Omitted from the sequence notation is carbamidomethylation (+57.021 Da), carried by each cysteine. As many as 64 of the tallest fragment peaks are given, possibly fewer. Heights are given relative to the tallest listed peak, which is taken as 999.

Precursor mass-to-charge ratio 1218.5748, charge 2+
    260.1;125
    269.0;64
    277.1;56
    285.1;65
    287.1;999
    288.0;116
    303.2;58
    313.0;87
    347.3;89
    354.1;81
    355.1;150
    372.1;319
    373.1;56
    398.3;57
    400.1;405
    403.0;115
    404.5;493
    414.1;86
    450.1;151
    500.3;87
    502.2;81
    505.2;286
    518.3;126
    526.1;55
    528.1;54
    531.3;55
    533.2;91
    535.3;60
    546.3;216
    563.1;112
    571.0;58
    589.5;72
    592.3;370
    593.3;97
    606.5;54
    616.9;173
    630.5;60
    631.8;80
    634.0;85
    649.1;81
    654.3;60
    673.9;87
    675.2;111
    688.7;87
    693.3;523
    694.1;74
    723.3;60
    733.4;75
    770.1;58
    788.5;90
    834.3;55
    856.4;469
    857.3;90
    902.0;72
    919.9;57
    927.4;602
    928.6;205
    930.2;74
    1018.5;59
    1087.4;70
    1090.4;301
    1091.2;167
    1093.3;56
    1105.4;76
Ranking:
  DGNIYAGNQDGQLYAYTSTGSLK | secure
Modifications: none | Calculated monoisotopic mass: 2435.1241 Da | Precursor error: +4.5 ppm | Explained intensity: 59% | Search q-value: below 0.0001 | Source protein: Uncharacterized protein YxaL (yxaL, P42111) | Position in protein: 274-296 | Observed mass: 2435.135 Da
Peaks accounted for: y2 at 260.1, b3-H2O at 269.0, b3 at 287.1, a4 at 372.1, b4 at 400.1, y5 at 505.2, a5 at 535.3, b5-NH3 at 546.3, b5 at 563.1, y6 at 592.3, y6 isotope at 593.3, y7 at 693.3, y8 at 856.4, y8 isotope at 857.3, y17^2+ at 902.0, y9 at 927.4, y9 isotope at 928.6, b11-H2O at 1087.4, y10 at 1090.4, y10 isotope at 1091.2, b11 at 1105.4

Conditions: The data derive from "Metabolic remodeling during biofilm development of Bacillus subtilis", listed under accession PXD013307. Source organism: Bacillus subtilis subsp. subtilis NCIB 3610 = ATCC 6051 = DSM 10. Sample details: strain: NCIB 3610; material: pellicle biofilm cells; time: 28 h. Proteins were proteolysed with trypsin. Ion dissociation was performed by HCD. MS2 resolution: low (0.5 m/z tolerance).